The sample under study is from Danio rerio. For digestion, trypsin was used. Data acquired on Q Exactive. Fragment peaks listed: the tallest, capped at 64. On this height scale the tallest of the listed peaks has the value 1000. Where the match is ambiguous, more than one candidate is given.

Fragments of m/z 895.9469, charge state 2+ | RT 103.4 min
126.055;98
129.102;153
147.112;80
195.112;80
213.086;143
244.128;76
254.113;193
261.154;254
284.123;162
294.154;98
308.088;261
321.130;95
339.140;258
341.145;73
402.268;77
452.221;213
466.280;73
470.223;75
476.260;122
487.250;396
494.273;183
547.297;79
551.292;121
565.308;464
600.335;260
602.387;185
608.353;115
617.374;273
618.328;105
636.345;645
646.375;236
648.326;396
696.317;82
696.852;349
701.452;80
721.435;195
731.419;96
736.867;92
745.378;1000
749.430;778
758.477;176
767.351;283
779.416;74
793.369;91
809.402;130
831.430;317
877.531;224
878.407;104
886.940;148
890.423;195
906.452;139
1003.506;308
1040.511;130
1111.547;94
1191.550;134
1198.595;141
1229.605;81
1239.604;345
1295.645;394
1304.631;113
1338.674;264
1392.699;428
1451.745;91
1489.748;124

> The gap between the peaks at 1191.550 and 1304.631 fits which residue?
The peaks are 113.081 apart, matching leucine or isoleucine (L/I) with residue mass 113.084.

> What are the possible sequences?
ETAPPPPKEEDLPENK, 0.99

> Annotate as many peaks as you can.
129.102 y1-H2O | 147.112 y1 | 213.086 b2-H2O | 244.128 y2-NH3 | 261.154 y2 | 284.123 b3-H2O | 341.145 internal PEN | 470.223 y4-NH3 | 487.250 y4 | 600.335 y5 | 648.326 y11(2+) | 696.317 internal PPKEED | 696.852 y12(2+) | 736.867 y13-NH3(2+) | 745.378 y13(2+) | 886.940 prec-H2O(2+) | 1191.550 b11 | 1198.595 y10 | 1295.645 y11 | 1304.631 b12 | 1392.699 y12 | 1489.748 y13

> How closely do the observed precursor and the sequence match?
Referenced to the computed m/z of 895.9440, the error is +3.3 ppm.

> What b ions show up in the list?
b11 and b12.

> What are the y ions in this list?
y1, y2, y4, y5, y10, y11, y12 and y13.